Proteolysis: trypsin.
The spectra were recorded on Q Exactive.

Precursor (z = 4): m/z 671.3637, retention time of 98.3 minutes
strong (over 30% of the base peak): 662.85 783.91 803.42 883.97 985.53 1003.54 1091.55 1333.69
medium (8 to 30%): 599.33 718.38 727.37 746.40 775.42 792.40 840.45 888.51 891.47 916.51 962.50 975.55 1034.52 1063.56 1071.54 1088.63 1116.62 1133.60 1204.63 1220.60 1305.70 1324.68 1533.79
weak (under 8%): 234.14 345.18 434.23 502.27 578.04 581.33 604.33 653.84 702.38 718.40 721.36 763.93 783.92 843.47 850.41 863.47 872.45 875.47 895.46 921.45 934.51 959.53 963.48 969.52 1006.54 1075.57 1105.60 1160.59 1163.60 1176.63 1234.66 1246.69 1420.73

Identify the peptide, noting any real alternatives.
#1 LRMPTFGLSLLEPRPSGPEAVAESK (very high, 99%)

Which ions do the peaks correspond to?
662.85: y13²⁺ | 803.42: b7 | 783.91: y15²⁺ | 985.53: b9-H2O | 883.97: y17²⁺ | 1003.54: b9 | 840.45: y16²⁺ | 727.37: y14²⁺ | 888.51: a8 | 1116.62: b10 | 916.51: b8 | 1071.54: y11 | 1088.63: a10 | 1324.68: y13 | 746.40: b6 | 975.55: a9 | 599.33: b5 | 434.23: y4 | 653.84: y13-H2O²⁺ | 234.14: y2 | 604.33: y6 | 581.33: b5-H2O | 502.27: b9²⁺ | 1075.57: b20²⁺ | 345.18: y3-H2O

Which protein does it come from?
Periaxin (Prx, O55103), residues 391 to 415.

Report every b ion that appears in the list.
b5, b6, b7, b8, b9, b10 and b20.

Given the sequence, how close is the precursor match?
The m/z should be 671.3625 in theory, so the error is +1.7 ppm.